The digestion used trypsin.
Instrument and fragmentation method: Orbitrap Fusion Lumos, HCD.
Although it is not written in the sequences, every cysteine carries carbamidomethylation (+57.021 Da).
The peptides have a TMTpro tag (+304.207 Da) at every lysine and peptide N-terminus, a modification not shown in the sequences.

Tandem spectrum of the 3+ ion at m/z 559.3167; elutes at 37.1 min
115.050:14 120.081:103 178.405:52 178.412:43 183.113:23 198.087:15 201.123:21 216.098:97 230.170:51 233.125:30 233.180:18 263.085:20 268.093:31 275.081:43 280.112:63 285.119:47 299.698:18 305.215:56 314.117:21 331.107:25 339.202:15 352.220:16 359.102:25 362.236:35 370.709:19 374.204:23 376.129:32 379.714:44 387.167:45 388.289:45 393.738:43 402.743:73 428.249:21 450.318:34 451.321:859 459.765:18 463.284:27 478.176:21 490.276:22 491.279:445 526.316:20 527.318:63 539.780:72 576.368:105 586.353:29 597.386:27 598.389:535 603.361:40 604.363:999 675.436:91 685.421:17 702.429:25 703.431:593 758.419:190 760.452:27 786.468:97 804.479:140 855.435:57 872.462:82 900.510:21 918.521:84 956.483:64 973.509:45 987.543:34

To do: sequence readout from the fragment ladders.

The precursor's neutral mass is 1674.928 Da, given m/z 559.3167 and charge 3+.

y-ion ladder, read starting at the C-terminus, from H2O plus a proton (19.018):
y1 451.321: +432.303 = K(+304.21)
y2 598.389: +147.068 = F
y3 758.419: +160.030 = C(+57.02)
y4 872.462: +114.043 = N
y5 973.509: +101.047 = T
Interval from the last y ion to the full peptide (MH+): 702.43 = a gap, left open

The b-ion series, read from the N-terminus, with a start of 1.007 (one proton):
b1 362.236: +361.229 = G with the terminal +304.21
b2 491.279: +129.043 = E
b3 604.363: +113.084 = L/I
b4 703.431: +99.068 = V
b5 804.479: +101.048 = T
b6 918.521: +114.042 = N
From the final b ion to the whole peptide (MH+ minus water): 739.40 = a gap, left open

The matched peptide is GELVTNCFK, calculated mass 1674.926 Da. Telling L from I takes more than these masses.

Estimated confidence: very high
Ion assignments:
Imm-F	120.081
VT-18 internal	183.113
TN-18 internal	198.087
VT internal	201.123
TN internal	216.098
NC internal	275.081
y2^2	299.698
whole tag	305.215
b1	362.236
TNC internal	376.129
y3^2	379.714
LVTN internal	428.249
y1	451.321
a2	463.284
b2	491.279
a3	576.368
b3-18	586.353
y2	598.389
b3	604.363
a4	675.436
b4-18	685.421
b4	703.431
y3	758.419
b5-18	786.468
b5	804.479
y4-17	855.435
y4	872.462
b6-18	900.510
b6	918.521
y5-17	956.483
y5	973.509